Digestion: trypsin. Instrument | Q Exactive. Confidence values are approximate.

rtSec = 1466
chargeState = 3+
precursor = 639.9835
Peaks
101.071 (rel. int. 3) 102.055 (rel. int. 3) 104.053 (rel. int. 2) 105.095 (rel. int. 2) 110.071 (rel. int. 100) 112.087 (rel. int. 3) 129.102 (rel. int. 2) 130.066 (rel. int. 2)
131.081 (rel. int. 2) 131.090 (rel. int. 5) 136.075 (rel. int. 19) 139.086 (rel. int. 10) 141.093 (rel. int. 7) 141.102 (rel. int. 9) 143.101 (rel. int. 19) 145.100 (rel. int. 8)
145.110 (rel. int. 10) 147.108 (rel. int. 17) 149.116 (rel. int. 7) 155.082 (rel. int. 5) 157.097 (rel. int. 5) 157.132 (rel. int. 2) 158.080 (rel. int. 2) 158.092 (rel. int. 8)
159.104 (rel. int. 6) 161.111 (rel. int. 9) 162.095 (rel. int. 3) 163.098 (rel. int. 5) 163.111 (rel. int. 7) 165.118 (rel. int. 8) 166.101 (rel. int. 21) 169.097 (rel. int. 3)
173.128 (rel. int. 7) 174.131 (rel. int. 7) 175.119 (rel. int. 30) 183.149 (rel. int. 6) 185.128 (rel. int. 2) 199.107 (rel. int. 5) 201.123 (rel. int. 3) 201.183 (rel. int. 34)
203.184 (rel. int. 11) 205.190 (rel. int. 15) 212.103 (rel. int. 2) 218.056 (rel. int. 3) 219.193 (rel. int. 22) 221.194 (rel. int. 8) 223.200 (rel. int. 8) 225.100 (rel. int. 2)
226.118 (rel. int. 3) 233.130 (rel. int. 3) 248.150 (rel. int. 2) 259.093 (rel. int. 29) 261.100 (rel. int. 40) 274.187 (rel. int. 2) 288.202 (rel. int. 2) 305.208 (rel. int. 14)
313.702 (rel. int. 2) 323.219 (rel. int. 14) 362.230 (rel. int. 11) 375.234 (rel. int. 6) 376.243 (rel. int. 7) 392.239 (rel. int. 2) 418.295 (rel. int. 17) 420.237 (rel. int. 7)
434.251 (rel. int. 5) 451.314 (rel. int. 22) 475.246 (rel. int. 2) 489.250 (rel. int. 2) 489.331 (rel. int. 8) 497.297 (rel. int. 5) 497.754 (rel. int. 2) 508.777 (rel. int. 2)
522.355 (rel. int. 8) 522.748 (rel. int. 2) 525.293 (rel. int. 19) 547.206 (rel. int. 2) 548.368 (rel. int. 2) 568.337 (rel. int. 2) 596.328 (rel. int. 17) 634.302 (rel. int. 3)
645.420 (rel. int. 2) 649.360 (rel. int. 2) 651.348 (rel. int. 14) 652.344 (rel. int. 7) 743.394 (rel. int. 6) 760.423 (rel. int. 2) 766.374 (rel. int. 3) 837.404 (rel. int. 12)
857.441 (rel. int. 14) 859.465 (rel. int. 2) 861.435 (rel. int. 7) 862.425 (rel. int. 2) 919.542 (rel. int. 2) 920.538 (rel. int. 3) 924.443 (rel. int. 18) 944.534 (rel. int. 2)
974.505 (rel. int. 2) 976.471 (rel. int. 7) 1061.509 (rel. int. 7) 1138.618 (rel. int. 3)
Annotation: y1 at 175.119, y2 at 274.187, y3 at 375.234, y5 at 651.348, y6 at 766.374, y7 at 837.404, y8 at 924.443, y9 at 1061.509, b1 at 362.230, b2 at 525.293, b3 at 596.328, b4 at 743.394, b5 at 857.441, b6^2 at 497.754, b9^2 at 634.302, y1-NH3 at 158.092, y9-NH3^2 at 522.748, b6-NH3^2 at 489.250, a2 at 497.297, a3 at 568.337, imm. E at 102.055, imm. H at 110.071, imm. R-NH3 at 112.087, imm. Y at 136.075
Candidate peptides: {"(+304.21)-GYAFNHSADFETVR": 0.99}
Chemical formula: C79[13C]7H124N23[15N]O26 | Theoretical neutral mass: 1916.9324 Da | Error: -1.9 ppm | Cleavages seen: 12 of 13 | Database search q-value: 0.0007 | Order taken from the database: F10-E11